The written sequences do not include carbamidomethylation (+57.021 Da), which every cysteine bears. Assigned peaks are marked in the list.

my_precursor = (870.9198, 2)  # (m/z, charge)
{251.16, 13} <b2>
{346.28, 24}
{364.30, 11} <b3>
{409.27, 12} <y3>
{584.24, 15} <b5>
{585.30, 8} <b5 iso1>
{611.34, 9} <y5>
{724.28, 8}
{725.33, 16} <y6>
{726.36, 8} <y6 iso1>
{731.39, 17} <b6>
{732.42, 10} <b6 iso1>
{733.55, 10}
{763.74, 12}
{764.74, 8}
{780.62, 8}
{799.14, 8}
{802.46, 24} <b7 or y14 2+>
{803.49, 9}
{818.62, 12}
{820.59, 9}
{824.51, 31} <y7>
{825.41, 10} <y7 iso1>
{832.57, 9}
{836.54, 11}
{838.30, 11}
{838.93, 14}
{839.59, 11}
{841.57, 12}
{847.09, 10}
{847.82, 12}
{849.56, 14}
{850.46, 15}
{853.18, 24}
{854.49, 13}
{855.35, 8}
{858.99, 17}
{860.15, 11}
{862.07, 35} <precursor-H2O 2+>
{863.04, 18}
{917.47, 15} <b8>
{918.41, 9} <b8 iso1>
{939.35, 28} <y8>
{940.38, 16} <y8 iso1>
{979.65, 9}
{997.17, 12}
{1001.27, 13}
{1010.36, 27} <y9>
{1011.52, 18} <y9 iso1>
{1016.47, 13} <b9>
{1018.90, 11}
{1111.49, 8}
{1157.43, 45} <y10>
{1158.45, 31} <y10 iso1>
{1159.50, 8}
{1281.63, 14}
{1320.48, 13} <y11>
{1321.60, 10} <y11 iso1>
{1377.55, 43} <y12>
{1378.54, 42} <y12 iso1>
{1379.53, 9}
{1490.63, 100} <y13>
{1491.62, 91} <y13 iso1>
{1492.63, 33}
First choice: HIIGYFADVNSDAYR
Chance of being right: 99%
Mods: none
Calculated mass: 1739.8267 Da
Bond coverage: 10 of 14
Order taken from the database: H1-I2, S11-D12, A13-R15

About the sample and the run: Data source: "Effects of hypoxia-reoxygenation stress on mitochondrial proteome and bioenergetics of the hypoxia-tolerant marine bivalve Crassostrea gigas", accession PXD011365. The sample was taken from Magallana gigas. Recorded for this sample: material: gill mitochondria; extract: phosphoprotein-enriched mitochondrial proteins. Cleaved with trypsin. Fragmentation was carried out by CID. Fragment tolerance: 0.5 m/z.